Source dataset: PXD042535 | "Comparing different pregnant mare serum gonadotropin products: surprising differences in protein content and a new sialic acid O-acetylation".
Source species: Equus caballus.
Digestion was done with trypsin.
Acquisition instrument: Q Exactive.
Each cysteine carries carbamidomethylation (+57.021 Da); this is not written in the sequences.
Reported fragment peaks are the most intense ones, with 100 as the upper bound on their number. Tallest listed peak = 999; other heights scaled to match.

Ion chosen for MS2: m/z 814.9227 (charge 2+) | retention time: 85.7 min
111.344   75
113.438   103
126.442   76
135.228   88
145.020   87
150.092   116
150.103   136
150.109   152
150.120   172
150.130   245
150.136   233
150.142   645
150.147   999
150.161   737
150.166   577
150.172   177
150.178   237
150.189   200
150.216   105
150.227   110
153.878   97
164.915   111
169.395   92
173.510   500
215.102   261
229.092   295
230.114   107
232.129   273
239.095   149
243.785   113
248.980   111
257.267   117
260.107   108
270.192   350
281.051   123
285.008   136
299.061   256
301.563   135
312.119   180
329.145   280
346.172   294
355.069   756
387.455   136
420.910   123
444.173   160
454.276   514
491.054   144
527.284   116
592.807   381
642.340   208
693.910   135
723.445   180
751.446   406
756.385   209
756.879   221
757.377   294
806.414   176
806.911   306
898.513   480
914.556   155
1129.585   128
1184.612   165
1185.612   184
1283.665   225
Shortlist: {"RLPSPSLFGNDVNNV": "firm"}
Chemical formula: C71H113N21O23; Calculated monoisotopic mass: 1627.8318 Da; Bond coverage: 8 of 14; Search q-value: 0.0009; From protein: Maltase-glucoamylase (MGAM, A0A3Q2LDB5); Measured neutral mass: 1627.831 Da; Specificity: one end was not made by the enzyme; Order taken from the database: R1-L2, P3-S4, P5-L7, G9-D11
Fragment assignments:
215.10,y2-NH3
232.13,y2
270.19,b2
329.15,y3-NH3
346.17,y3
454.28,b4
592.81,b11++
642.34,b12++
723.45,a7
751.45,b7
756.39,b14++
806.41,prec-NH3++
806.91,prec-NH3++ isotope
898.51,b8
1184.61,b11
1185.61,b11 isotope
1283.67,b12